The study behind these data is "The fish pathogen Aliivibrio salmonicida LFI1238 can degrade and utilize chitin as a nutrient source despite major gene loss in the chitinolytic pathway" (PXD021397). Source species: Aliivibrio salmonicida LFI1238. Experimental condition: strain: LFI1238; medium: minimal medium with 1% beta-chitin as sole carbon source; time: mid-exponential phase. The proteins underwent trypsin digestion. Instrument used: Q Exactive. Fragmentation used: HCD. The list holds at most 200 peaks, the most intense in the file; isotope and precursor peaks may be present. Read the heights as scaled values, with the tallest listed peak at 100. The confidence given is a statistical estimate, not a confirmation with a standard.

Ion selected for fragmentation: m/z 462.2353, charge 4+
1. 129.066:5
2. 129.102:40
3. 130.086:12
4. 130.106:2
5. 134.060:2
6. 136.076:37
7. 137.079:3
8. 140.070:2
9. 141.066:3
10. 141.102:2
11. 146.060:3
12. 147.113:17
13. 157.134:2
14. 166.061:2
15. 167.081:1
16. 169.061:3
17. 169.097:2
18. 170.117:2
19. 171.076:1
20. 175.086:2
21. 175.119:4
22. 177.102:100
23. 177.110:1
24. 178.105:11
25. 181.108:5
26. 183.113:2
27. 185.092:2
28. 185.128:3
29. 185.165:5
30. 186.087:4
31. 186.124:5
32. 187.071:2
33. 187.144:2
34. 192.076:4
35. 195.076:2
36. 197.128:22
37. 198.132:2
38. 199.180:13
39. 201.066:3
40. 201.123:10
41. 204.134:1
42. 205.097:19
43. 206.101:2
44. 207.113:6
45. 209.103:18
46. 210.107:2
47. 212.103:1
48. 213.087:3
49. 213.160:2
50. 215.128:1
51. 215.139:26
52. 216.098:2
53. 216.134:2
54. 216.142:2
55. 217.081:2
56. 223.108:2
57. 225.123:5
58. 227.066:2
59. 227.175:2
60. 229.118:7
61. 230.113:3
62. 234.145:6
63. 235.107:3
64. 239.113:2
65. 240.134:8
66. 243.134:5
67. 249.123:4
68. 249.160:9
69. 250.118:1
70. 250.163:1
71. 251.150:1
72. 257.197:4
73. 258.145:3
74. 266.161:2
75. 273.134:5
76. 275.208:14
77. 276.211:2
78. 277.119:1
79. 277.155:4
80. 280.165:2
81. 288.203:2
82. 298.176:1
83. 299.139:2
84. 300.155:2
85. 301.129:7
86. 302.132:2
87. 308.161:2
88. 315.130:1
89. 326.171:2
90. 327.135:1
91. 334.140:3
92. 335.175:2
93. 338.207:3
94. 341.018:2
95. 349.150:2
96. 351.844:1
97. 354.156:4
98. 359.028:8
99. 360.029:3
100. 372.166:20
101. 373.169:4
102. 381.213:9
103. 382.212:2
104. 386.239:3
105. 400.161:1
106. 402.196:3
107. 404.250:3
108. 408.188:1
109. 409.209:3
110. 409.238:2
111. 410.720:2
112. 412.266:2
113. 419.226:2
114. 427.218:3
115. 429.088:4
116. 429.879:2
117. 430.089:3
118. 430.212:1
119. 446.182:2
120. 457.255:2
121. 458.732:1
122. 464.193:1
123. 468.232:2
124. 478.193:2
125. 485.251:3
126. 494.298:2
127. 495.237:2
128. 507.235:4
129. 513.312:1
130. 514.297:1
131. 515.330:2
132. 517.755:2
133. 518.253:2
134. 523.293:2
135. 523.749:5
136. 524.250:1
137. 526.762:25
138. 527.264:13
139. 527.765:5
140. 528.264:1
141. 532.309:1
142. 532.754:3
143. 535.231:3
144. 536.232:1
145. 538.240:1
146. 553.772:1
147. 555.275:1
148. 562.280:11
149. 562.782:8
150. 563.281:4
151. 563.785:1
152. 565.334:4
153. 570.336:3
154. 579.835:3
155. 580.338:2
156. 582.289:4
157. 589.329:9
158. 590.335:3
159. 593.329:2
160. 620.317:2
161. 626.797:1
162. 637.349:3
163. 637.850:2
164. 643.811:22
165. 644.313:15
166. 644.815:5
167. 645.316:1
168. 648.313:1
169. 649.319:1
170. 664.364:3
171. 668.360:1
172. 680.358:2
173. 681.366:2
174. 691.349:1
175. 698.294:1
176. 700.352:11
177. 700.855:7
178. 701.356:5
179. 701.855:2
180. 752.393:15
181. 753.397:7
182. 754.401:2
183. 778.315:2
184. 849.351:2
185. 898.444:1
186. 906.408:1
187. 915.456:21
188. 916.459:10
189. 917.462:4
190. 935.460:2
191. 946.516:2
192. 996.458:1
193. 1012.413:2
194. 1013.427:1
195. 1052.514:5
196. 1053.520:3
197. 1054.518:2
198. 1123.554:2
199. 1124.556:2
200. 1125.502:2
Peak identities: {"147.113": "y1+ +K", "275.208": "y2+ +K", "404.250": "y3+ +E", "532.309": "y4+ +Q", "589.329": "y5+ +G", "752.393": "y6+ +Y", "915.456": "y7+ +Y", "1052.514": "y8+ +H", "526.762": "y8++", "1123.554": "y9+ +A", "562.280": "y9++", "643.811": "y10++ +Y", "700.352": "y11++ +L", "205.097": "b2+ +GF", "334.140": "b3+ +E", "129.102": "y1-H2O+", "130.086": "y1-NH3+", "257.197": "y2-H2O+", "386.239": "y3-H2O+", "514.297": "y4-H2O+", "258.145": "y4-NH3++", "517.755": "y8-H2O++", "553.772": "y9-NH3++", "691.349": "y11-H2O++", "177.102": "a2+", "181.108": "int AH-CO", "186.087": "int GQ", "199.180": "int LL-CO", "207.113": "int YA-CO", "209.103": "int AH", "215.139": "int EL-CO", "225.123": "int EL-H2O", "227.175": "int LL", "235.107": "int YA", "243.134": "int EL", "249.123": "int FE-CO", "249.160": "int LY-CO", "273.134": "int HY-CO", "277.119": "int FE", "277.155": "int LY", "299.139": "int YY-CO", "301.129": "int HY", "315.130": "int GQE", "327.135": "int YY", "349.150": "int YGQ", "372.166": "int YAH", "464.193": "int HYY", "478.193": "int YGQE", "485.251": "int LYAH", "535.231": "int YAHY", "136.076": "imm. Y", "130.106": "y1-H2O+ M+1", "137.079": "imm. Y M+1", "178.105": "a2+ M+1", "206.101": "b2+ M+1", "210.107": "int AH M+1", "216.142": "int EL-CO M+1", "250.163": "int LY-CO M+1", "276.211": "y2+ M+1", "302.132": "int HY M+1", "373.169": "int YAH M+1", "518.253": "y8-H2O++ M+1", "527.264": "y8++ M+1", "527.765": "y8++ M+2", "528.264": "y8++ M+3", "536.232": "int YAHY M+1", "562.782": "y9++ M+1", "563.281": "y9++ M+2", "563.785": "y9++ M+3", "590.335": "y5+ M+1", "644.313": "y10++ M+1", "644.815": "y10++ M+2", "645.316": "y10++ M+3", "700.855": "y11++ M+1", "701.356": "y11++ M+2", "701.855": "y11++ M+3", "753.397": "y6+ M+1", "754.401": "y6+ M+2", "916.459": "y7+ M+1", "917.462": "y7+ M+2", "1053.520": "y8+ M+1", "1054.518": "y8+ M+2", "1124.556": "y9+ M+1"}
What it could be:
* GFELLYAHYYGQEKK | 0.99
Mods: none | Molecular formula: C88H124N20O24 | Calculated mass: 1844.9097 Da | Explained intensity: 69% | Bonds covered: 13 of 14 | Source protein: N-acetyl-D-glucosamine kinase (nagK, B6EKQ4) | Residues: 193-207 | Neutral mass: 1844.912 Da